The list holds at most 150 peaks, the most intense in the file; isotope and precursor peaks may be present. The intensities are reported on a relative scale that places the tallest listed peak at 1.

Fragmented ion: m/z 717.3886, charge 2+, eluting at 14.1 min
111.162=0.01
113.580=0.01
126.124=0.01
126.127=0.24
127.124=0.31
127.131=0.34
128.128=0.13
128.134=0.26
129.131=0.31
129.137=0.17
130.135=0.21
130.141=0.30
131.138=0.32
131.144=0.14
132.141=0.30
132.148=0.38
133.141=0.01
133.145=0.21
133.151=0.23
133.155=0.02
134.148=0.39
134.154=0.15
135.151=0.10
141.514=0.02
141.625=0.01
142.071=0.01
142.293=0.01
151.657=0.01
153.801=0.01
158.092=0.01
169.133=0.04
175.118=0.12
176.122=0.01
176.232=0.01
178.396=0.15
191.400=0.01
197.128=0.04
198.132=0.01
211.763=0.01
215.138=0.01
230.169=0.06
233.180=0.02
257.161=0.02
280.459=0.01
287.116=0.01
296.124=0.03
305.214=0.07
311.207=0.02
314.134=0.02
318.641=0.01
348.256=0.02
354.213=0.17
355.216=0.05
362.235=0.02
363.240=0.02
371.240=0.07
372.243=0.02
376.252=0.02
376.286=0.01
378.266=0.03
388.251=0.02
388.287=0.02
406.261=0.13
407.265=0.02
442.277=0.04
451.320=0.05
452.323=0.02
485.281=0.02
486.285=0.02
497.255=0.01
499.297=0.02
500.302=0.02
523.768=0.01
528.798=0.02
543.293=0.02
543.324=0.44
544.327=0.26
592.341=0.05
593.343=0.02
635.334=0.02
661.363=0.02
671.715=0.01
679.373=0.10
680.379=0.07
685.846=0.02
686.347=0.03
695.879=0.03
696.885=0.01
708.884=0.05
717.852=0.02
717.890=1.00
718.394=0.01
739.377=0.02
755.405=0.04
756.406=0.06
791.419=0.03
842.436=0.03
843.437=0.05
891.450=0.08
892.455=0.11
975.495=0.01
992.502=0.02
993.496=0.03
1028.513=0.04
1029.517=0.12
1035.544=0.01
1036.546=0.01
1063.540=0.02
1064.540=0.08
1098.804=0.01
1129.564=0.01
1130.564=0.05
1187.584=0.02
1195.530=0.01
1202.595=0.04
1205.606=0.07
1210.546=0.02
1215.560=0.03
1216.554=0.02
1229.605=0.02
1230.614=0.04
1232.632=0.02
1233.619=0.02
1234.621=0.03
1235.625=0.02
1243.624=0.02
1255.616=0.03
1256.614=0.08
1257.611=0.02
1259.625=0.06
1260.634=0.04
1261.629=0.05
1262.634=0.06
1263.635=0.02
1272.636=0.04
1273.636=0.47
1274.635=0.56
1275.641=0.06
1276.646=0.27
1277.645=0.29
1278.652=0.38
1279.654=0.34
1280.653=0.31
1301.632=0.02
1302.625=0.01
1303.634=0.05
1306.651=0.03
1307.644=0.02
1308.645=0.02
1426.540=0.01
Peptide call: (tmtpro)-TWSPDTAPVR [0.99]
Monoisotopic mass: 1432.7635 Da
Precursor error: -0.6 ppm
Matched intensity: 51%
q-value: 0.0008
From protein: Cofilin (COF1, Q03048)
Protein's organism: Saccharomyces cerevisiae
Specificity: one end was not made by the enzyme
Peak labels: 126.124 reporter ion, 126.127 reporter ion, 127.124 reporter ion, 127.131 reporter ion, 128.128 reporter ion, 128.134 reporter ion, 129.131 reporter ion, 129.137 reporter ion, 130.135 reporter ion, 130.141 reporter ion, 131.138 reporter ion, 131.144 reporter ion, 132.141 reporter ion, 132.148 reporter ion, 133.141 reporter ion, 133.145 reporter ion, 133.151 reporter ion, 133.155 reporter ion, 134.148 reporter ion, 134.154 reporter ion, 135.151 reporter ion, 158.092 y1-17, 175.118 y1, 176.122 y1 13C, 257.161 y2-17, 296.124 int(PDT-18), 305.214 whole tag, 314.134 int(PDT), 354.213 y3-17, 355.216 y3-17 13C, 371.240 y3, 372.243 y3 13C, 378.266 a1, 406.261 b1, 407.265 b1 13C, 442.277 y4, 543.324 y5, 544.327 y5 13C, 592.341 b2, 593.343 b2 13C, 661.363 b3-18, 679.373 b3, 680.379 b3 13C, 755.405 y7, 842.436 y8, 891.450 b5, 992.502 b6, 1028.513 y9, 1035.544 a7, 1036.546 a7 13C, 1063.540 b7

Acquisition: Species: Saccharomyces cerevisiae. Sample conditions: strain: W303; material: cells; genotype: wild type; medium: YEPD (yeast extract, peptone, glucose); method: TMT isobaric labelling. Proteins were proteolysed with trypsin. These are HCD spectra.